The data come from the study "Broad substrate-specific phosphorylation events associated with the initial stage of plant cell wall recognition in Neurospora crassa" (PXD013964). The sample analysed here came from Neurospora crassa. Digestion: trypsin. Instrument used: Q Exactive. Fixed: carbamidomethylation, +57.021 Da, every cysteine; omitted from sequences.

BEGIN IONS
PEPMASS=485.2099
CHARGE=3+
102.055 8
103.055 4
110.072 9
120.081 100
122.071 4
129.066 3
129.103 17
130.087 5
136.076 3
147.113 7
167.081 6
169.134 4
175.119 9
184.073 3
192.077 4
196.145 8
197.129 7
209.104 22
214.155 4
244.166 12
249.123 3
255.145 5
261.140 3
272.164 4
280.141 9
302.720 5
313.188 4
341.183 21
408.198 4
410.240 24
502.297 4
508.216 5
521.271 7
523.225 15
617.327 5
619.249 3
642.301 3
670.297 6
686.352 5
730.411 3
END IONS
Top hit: AHAQDFFEPS(ph)PK
Confidence: firm
Modified residues: phosphorylation on S10; Monoisotopic mass: 1452.6075 Da; Matched intensity: 69%; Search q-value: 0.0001; Protein: Zinc knuckle-domain-containing protein (NCU01017, Q1K8D2); Order not fixed by the main ion series: A1-H2, F7-E8, P9-S10
Matched peaks: 120.081 -> imm. F; 410.240 -> y4-H3PO4; 209.104 -> b2; 129.103 -> y1-H2O; 523.225 -> b5; 244.166 -> y2; 110.072 -> imm. H; 280.141 -> b3; 102.055 -> imm. E; 147.113 -> y1; 670.297 -> b6; 508.216 -> y4; 130.087 -> y1-NH3; 686.352 -> y6-H3PO4; 313.188 -> y3-H3PO4; 408.198 -> b4; 619.249 -> y5-H2O; 642.301 -> a6